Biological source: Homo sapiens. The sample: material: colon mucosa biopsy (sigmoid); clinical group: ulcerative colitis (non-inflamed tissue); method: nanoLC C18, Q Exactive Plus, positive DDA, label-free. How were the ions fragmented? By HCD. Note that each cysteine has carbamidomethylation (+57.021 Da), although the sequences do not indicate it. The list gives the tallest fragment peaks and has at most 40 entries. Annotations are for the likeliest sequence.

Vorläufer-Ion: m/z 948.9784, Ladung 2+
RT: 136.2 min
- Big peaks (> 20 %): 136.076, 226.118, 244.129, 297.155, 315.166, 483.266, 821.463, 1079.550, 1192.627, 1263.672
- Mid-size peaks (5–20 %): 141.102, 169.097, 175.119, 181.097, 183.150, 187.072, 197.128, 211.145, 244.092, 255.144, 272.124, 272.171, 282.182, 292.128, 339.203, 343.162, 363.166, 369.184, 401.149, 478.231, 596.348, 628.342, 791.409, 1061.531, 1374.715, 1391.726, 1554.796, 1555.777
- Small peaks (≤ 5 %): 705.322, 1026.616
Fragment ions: y1 +R at 175.119; y2 +P at 272.171; y4 +PN at 483.266; y5 +L at 596.348; y7 +PQ at 821.463; y9 +EE at 1079.550; y10 +L at 1192.627; y11 +A at 1263.672; y12 +Q at 1391.726; y13 +Y at 1554.796; b2 +AD at 187.072; b3 +G at 244.092; b4 +V at 343.162; b7 +YQA at 705.322; y2-NH3 at 255.144; y3-NH3 at 369.184; y9-H2O at 1061.531; y12-NH3 at 1374.715; a4 at 315.166; internal LP-CO at 183.150; internal LP at 211.145; internal PQ at 226.118; internal DGV at 272.124; internal YQ at 292.128; internal PQL at 339.203; internal YQA at 363.166; Imm-Y at 136.076
Hits: {"ADGVYQALEEPQLPNPR": "99%"}
Mods: none; Molecular formula: C83H129N23O28; Error: +2.4 ppm; Intensity explained: 77%; Protein match: Dual oxidase 2 (DUOX2, Q9NRD8); Species: Homo sapiens; Residues whose order the peaks leave open: A1-D2, P11-Q12, P14-N15